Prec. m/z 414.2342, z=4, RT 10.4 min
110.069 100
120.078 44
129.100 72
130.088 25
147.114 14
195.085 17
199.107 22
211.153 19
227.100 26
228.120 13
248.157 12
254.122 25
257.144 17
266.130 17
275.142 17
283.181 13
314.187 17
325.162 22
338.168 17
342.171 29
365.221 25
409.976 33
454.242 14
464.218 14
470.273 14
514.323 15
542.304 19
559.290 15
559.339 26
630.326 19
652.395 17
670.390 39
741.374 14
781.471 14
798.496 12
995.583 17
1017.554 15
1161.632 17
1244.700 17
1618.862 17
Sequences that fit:
* KANRVTKPEAGHFAK	99%
Modifications: none; Theoretical neutral mass: 1652.9111 Da; Share of listed intensity explained: 43%; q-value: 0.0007; Taxon: Escherichia coli; Order taken from the database: K1-N3, R4-T6, P8-E9, G11-H12, F13-A14
Fragment ions: 147.114 y1, 365.221 y3, 559.290 y5, 630.326 y6, 314.187 b3, 670.390 b6, 798.496 b7, 130.088 y1-NH3, 741.374 y7-H2O, 652.395 b6-H2O, 781.471 b7-NH3, 409.976 parent-NH3++++, 110.069 imm. H, 120.078 imm. F

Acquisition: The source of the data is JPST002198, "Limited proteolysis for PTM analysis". Peptides were produced with trypsin as the protease. The mass spectrometer used for acquisition was TripleTOF 5600.